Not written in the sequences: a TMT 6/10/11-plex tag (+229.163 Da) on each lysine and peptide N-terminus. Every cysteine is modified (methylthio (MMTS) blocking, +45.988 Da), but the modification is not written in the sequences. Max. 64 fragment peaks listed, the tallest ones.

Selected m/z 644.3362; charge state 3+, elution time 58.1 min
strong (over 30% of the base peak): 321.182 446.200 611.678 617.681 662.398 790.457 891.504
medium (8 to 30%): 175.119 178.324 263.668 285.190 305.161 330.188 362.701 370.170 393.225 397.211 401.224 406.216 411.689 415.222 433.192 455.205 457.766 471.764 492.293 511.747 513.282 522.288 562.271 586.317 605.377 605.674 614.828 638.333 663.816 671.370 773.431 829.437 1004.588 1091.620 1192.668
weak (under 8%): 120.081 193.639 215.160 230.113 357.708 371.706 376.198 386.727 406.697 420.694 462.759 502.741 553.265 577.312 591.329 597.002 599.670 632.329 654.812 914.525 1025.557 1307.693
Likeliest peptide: RAS[Phospho]DTSLTQGIVAFR (almost certain, 99%)
PTMs: phosphorylation on S3
Elemental formula: C77[13C]4H137N23[15N]O28P
Matched intensity: 73%
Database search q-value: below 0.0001
From protein: Serine/threonine-protein kinase SIK2 (Sik2, Q8CFH6)
Species: Mus musculus
Neutral mass: 1929.987 Da
Residues the ladder does not order: A2-S3, A13-F14
Peaks accounted for:
120.081,immonium F
175.119,y1
193.639,b1^2
230.113,int. TQ
263.668,b3-98^2
305.161,y2-17
321.182,b4-98^2
370.170,b4^2
371.706,b5-98^2
376.198,y3-17
393.225,y3
411.689,b5-18^2
415.222,b6-98^2
420.694,b5^2
455.205,b6-18^2
471.764,b7-98^2
492.293,y4
511.747,b7-18^2
522.288,b8-98^2
562.271,b8-18^2
586.317,b9-98^2
605.377,y5
611.678,prec-98^3
614.828,b10-98^2
638.333,prec-18^3
654.812,b10-18^2
662.398,y6
663.816,b10^2
671.370,b11-98^2
773.431,y7-17
790.457,y7
829.437,b6-98
891.504,y8
1004.588,y9
1091.620,y10
1192.668,y11
1307.693,y12

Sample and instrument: Biological source: Mus musculus. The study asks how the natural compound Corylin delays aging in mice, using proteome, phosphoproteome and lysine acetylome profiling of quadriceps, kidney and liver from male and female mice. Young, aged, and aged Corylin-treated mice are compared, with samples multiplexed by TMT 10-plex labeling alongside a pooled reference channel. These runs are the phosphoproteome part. Sample conditions: strain: C57BL/6J; material: quadriceps muscle; extract: TiO2 phosphopeptide enrichment (acetyl-lysine flow-through); sex: female; mixed groups: young, aged, aged + Corylin, pooled reference. Enzyme used for proteolysis: trypsin. Instrument for these spectra: Orbitrap Fusion Lumos.